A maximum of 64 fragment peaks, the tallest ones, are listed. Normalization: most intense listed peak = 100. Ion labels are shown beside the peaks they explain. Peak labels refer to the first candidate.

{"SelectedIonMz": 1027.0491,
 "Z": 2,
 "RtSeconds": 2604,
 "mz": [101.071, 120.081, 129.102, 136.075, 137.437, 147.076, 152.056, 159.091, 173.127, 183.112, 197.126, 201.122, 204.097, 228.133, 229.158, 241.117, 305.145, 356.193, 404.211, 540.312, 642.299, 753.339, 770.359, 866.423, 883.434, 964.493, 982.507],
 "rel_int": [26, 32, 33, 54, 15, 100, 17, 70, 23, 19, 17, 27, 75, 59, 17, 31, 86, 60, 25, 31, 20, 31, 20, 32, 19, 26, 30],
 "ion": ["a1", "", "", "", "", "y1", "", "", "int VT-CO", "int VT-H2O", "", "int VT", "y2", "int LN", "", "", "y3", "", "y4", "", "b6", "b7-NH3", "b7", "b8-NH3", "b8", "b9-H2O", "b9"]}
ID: QLGLDDQLVAQLNLQVTGQ
Chance of being right: 0.90
Modified residues: none
Elemental formula: C88H149N25O31
Monoisotopic mass: 2052.0851 Da
Precursor error: -0.7 ppm
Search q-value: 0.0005

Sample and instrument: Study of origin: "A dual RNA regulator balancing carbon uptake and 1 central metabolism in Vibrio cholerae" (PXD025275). Species of origin: Vibrio cholerae O1 biovar El Tor str. N16961. The sample: material: cell lysate immunoprecipitate; genotype: wild type with SPA-tagged vcdP over-expression plasmid; treatment: anti-FLAG pull-down; medium: LB; time: mid-log phase. Proteins were proteolysed with trypsin. Note that the data were acquired on Q Exactive Plus with HCD fragmentation.